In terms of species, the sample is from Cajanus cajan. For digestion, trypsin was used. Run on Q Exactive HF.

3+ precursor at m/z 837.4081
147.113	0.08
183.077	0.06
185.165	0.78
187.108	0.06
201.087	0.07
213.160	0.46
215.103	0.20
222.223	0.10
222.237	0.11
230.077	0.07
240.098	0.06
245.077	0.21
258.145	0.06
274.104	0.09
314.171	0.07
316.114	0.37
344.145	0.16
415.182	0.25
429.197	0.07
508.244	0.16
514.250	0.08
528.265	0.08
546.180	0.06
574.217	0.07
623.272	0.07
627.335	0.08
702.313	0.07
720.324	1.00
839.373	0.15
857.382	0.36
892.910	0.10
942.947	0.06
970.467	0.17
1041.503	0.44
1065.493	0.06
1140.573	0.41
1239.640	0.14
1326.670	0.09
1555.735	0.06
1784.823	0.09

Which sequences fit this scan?
LVVDEAVNDDNSVVALHPDTMEK
Est. probability: 0.98

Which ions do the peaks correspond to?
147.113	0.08 y1
183.077	0.06 int(EA-H2O)
185.165	0.78 a2
187.108	0.06 int(SV)
201.087	0.07 int(EA)
213.160	0.46 b2
215.103	0.20 int(VD)
222.223	0.10 ?
222.237	0.11 ?
230.077	0.07 int(ND)
240.098	0.06 ?
245.077	0.21 int(DE)
258.145	0.06 y2-H2O
274.104	0.09 ?
314.171	0.07 int(VVD)
316.114	0.37 int(DEA)
344.145	0.16 int(VDE)
415.182	0.25 int(VDEA)
429.197	0.07 y7++
508.244	0.16 y4
514.250	0.08 ?
528.265	0.08 ?
546.180	0.06 ?
574.217	0.07 int(PDTME)
623.272	0.07 y5
627.335	0.08 b6
702.313	0.07 y6-H2O
720.324	1.00 y6
839.373	0.15 y7-H2O
857.382	0.36 y7
892.910	0.10 y16++
942.947	0.06 ?
970.467	0.17 y8
1041.503	0.44 y9
1065.493	0.06 ?
1140.573	0.41 y10
1239.640	0.14 y11
1326.670	0.09 y12
1555.735	0.06 y14
1784.823	0.09 y16

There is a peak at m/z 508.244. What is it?
m/z 508.244 = y4; the last 4 residues (TMEK), charge 1+.

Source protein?
Cell division cycle protein 48 isogeny (KK1_029097, A0A151S2X4), residues 53 to 75 (other genes whose proteins hold it: 1).

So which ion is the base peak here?
For m/z 720.324, the assignment is y6: the last 6 residues (PDTMEK), charge 1+.